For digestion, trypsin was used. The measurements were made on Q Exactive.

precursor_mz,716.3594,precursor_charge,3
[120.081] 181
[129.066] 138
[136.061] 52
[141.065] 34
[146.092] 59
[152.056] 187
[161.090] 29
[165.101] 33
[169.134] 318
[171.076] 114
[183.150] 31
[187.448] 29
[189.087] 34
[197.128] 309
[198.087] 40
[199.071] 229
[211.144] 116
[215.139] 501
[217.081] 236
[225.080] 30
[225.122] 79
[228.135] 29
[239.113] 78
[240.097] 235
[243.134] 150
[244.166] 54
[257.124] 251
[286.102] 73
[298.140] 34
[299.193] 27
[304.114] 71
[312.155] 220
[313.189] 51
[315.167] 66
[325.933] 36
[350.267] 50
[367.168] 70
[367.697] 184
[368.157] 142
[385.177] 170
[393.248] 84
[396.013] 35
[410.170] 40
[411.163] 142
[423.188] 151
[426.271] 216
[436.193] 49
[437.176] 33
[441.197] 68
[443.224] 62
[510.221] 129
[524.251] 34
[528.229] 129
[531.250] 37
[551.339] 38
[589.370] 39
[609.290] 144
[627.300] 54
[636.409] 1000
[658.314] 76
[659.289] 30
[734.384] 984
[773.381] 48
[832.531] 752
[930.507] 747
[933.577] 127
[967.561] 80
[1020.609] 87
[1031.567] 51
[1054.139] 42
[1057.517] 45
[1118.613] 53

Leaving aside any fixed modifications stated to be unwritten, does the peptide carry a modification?
Yes, it has phosphorylation on S17.

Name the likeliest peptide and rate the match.
ELSESVQQQSTPVPLIS[+79.9663]PK
Conf.: 0.99

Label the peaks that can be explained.
  169.13 internal PV-CO
  171.08 internal ST-H2O
  183.15 internal PL-CO
  189.09 internal ST
  197.13 internal PV
  199.07 internal SE-H2O
  211.14 internal PL
  215.14 a2
  217.08 internal SE
  225.12 b2-H2O
  228.14 internal VQ
  243.13 b2
  244.17 y2
  257.12 internal QQ
  286.10 internal SES-H2O
  304.11 internal SES
  312.16 b3-H2O
  313.19 y3-H3PO4
  315.17 internal SVQ
  367.70 y6++
  411.16 y3
  426.27 y4-H3PO4
  441.20 b4-H2O
  443.22 internal SVQQ
  524.25 y4
  528.23 b5-H2O
  627.30 b6-H2O
  636.41 y6-H3PO4
  734.38 y6
  773.38 b7
  832.53 y8-H3PO4
  930.51 y8
  933.58 y9-H3PO4
  1020.61 y10-H3PO4
  1031.57 y9

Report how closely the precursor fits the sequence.
The theoretical m/z is 716.3592, which gives an error of +0.2 ppm.

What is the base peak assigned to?
For m/z 636.409, the assignment is y6-H3PO4: the last 6 residues (PLISPK), charge 1+ after loss of phosphoric acid.

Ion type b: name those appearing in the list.
b2 and b7.